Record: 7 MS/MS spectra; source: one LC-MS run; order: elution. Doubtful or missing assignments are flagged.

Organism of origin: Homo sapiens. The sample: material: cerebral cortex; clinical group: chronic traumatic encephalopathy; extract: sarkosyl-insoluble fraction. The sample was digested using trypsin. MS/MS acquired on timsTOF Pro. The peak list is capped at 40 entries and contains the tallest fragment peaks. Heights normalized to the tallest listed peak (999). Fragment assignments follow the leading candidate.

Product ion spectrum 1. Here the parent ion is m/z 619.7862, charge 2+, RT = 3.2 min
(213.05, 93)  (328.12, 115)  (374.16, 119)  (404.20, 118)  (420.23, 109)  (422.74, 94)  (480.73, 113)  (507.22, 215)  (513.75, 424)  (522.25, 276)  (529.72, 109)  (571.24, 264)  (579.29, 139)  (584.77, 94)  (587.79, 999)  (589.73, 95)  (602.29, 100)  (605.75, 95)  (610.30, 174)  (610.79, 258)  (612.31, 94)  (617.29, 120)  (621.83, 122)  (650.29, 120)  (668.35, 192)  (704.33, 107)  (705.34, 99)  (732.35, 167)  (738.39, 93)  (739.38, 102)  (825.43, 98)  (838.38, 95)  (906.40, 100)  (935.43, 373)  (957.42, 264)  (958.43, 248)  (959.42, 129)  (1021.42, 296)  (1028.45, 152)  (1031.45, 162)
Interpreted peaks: 507.22 (y4), 838.38 (y7 +PAY), 935.43 (y8 +P), 732.35 (b6), 906.40 (b7 +C[Propionamide]), 1021.42 (b8 +D), 668.35 (b6-CH4SO), 587.79 (p-CH4SO++)
Proposed peptide: M[Oxidation]RPPAYC[Propionamide]DAK (confident, 99%)
Formula: C52H83N15O16S2
Backbone bonds with an ion: 5 of 9
Protein: Annexin A6 (ANXA6, P08133)
Location: 90-99
Peptide ends: one end was not made by the enzyme

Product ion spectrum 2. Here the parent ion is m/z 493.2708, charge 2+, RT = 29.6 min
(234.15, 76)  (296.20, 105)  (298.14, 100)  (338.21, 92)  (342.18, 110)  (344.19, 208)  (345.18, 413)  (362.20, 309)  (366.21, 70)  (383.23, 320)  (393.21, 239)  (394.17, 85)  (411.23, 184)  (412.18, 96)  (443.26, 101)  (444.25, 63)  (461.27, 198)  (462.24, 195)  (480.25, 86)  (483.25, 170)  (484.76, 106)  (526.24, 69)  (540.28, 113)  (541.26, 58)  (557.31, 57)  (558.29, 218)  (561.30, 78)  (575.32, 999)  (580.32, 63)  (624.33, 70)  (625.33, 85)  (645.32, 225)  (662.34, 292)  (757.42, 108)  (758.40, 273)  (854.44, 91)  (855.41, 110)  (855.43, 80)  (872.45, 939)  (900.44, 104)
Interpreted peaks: 234.15 (y2 +SK), 362.20 (y3 +Q), 461.27 (y4 +V), 575.32 (y5 +N), 662.34 (y6 +S), 872.45 (y8 +D[Dehydrated]L), 411.23 (b4), 624.33 (b6 +NV), 344.19 (y3-H2O), 345.18 (y3-NH3), 443.26 (y4-H2O), 444.25 (y4-NH3), 557.31 (y5-H2O), 558.29 (y5-NH3), 645.32 (y6-NH3), 757.42 (y7-H2O), 758.40 (y7-NH3), 854.44 (y8-H2O), 855.41 (y8-NH3), 393.21 (b4-H2O), 296.20 (a3), 383.23 (a4), 484.76 (p-NH3++), 298.14 (internal D[Dehydrated]LS), 342.18 (internal NVQ), 412.18 (internal D[Dehydrated]LSN)
Proposed peptide: LD[Dehydrated]LSNVQSK (likely, 80%)

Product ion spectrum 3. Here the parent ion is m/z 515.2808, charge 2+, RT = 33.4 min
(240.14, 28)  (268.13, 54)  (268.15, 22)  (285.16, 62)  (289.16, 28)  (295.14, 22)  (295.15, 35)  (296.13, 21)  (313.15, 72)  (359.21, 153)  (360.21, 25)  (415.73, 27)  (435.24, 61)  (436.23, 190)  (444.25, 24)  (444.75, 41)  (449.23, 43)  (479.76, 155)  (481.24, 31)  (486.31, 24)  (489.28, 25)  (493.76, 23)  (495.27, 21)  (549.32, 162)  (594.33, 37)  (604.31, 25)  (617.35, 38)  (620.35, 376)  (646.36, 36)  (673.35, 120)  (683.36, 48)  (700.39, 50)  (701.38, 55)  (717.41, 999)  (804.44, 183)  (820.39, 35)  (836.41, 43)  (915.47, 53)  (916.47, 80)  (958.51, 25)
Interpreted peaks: 289.16 (y2 +NR), 436.23 (y3 +F), 549.32 (y4 +L), 620.35 (y5 +A), 717.41 (y6 +P), 359.21 (y6++), 804.44 (y7 +S), 444.25 (y8++ +T[Dehydrated]), 958.51 (y9 +A), 479.76 (y9++), 313.15 (b4), 481.24 (b6 +PA), 594.33 (b7 +L), 700.39 (y6-NH3), 435.24 (y8-H2O++), 295.14 (b4-H2O), 268.13 (internal T[Dehydrated]SP)
Proposed peptide: AAT[Dehydrated]SPALFNR (probable, 90%)
Formula: C46H72N14O13
Backbone bonds with an ion: 8 of 9
Protein: Cytoplasmic dynein 1 heavy chain 1 (DYNC1H1, Q14204)
Location: 3079-3088

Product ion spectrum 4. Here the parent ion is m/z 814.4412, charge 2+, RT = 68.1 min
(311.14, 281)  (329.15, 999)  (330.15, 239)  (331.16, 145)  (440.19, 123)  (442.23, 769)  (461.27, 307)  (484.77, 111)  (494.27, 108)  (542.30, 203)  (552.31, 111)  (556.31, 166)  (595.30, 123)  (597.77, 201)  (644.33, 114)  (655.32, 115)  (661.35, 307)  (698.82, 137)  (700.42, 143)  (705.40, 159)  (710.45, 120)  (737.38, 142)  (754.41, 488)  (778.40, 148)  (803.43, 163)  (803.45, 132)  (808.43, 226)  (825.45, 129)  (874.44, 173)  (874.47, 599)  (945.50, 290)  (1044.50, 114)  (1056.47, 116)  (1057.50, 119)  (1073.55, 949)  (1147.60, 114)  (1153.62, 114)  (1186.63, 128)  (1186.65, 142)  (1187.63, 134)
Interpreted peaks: 329.15 (y2 +YF), 442.23 (y3 +L), 945.50 (b9), 1073.55 (b10 +Q), 1186.65 (b11 +L), 311.14 (y2-H2O)
Proposed peptide: LSSIRTEASQLLYF (likely, 65%)

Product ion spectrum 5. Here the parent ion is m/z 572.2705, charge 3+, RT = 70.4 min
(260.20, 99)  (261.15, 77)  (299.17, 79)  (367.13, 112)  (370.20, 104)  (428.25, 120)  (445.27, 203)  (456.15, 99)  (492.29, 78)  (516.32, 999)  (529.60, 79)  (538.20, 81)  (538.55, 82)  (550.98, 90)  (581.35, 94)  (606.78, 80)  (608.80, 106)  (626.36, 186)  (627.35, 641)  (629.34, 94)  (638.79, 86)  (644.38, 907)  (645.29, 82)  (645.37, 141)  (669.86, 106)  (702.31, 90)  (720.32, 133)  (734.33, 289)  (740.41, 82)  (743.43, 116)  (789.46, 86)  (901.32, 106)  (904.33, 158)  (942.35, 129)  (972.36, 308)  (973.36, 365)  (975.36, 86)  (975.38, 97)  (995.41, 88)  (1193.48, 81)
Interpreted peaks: 260.20 (y2 +LK), 445.27 (y4 +GQ), 516.32 (y5 +A), 644.38 (y6 +Q), 743.43 (y7 +V), 901.32 (b8), 972.36 (b9 +A), 428.25 (y4-NH3), 627.35 (y6-NH3), 299.17 (internal AVQ), 973.36 (b9 iso1)
Proposed peptide: GIYQSLEGAVQAGQLK plus an iron(III) ion in place of three protons (+52.911 Da), site not determined (possible, 40%)

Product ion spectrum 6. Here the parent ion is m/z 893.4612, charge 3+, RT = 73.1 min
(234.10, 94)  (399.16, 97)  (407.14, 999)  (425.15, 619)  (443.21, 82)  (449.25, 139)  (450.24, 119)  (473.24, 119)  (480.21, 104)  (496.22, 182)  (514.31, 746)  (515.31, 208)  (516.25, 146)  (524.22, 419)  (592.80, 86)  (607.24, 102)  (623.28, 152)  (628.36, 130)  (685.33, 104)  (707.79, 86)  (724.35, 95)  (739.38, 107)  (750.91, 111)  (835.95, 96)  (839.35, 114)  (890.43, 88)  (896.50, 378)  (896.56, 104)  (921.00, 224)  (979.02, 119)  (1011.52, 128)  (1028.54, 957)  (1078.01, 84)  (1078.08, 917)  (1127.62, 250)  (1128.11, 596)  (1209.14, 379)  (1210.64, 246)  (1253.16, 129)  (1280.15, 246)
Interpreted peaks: 514.31 (y4), 896.50 (y8), 1011.52 (y9 +D), 750.91 (y13++), 835.95 (y15++ +GI), 921.00 (y17++ +GL), 1028.54 (y19++ +TN), 1078.08 (y20++ +V), 1127.62 (y21++ +V), 1209.14 (y22++ +Y), 425.15 (b3 +C[Propionamide]SY), 524.22 (b4 +V), 623.28 (b5 +V), 724.35 (b6 +T), 407.14 (b3-H2O), 496.22 (a4), 1128.11 (y21++ iso1)
Proposed peptide: C[Propionamide]SYVVTNGLGIN[Deamidated]VFKDPVADPNKR (possible, 60%)

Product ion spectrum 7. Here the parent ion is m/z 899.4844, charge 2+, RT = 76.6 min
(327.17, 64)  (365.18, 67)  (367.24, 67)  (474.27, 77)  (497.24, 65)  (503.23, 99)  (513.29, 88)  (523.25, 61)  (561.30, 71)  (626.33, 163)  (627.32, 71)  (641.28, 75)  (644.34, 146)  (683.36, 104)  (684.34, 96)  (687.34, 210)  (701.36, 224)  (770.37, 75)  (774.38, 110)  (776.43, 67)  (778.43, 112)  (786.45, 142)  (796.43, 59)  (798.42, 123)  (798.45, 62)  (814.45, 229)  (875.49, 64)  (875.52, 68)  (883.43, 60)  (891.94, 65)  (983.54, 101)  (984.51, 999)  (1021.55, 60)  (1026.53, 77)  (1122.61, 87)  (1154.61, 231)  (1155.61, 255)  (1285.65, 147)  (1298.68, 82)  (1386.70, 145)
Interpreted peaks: 687.34 (y7), 774.38 (y8 +S), 984.51 (y10 +PL), 1154.61 (y12 +GL), 1285.65 (y13 +M), 1386.70 (y14 +T), 513.29 (b5), 644.34 (b6 +M), 701.36 (b7 +G), 814.45 (b8 +L), 798.42 (y16-H2O++), 626.33 (b6-H2O), 627.32 (b6-NH3), 683.36 (b7-H2O), 684.34 (b7-NH3), 796.43 (b8-H2O), 786.45 (a8), 327.17 (internal SPAA), 1155.61 (y12 iso1)
Proposed peptide: LANITMGLPLSPAADSAR (probable, 90%)
Formula: C77H132N22O25S
Backbone bonds with an ion: 7 of 17
Protein: WD repeat-containing protein 7 (WDR7, Q9Y4E6)
Location: 1236-1253
Peptide ends: one end was not made by the enzyme